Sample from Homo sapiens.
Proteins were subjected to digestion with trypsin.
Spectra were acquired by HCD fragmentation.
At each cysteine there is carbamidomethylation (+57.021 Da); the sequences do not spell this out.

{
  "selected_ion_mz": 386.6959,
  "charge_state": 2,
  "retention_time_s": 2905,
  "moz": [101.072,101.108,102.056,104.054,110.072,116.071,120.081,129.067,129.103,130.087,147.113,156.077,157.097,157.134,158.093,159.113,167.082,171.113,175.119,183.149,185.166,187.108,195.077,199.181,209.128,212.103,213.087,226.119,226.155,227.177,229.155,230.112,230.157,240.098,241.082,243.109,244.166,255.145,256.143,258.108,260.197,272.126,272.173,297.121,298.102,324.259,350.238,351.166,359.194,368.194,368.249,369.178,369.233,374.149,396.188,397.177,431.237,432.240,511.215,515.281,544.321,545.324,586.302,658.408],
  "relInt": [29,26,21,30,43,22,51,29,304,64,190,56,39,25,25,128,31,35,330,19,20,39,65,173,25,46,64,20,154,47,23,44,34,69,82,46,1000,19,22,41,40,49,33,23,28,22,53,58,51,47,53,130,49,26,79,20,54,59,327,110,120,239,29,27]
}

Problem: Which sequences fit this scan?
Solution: QEGVDPK, probability 95%

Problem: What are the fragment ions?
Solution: 101.07 is a(1); 101.11 is imm. K; 102.06 is imm. E; 129.10 is y(1)-H2O; 130.09 is y(1)-NH3; 147.11 is y(1); 157.10 is internal GV; 213.09 is internal DP; 226.16 is y(2)-H2O; 230.11 is a(2); 240.10 is b(2)-H2O; 241.08 is b(2)-NH3; 244.17 is y(2); 258.11 is b(2); 272.13 is internal GVD; 297.12 is b(3)-H2O; 298.10 is b(3)-NH3; 359.19 is y(3); 369.18 is internal GVDP; 396.19 is b(4)-H2O; 397.18 is b(4)-NH3; 511.22 is b(5)-H2O; 515.28 is y(5)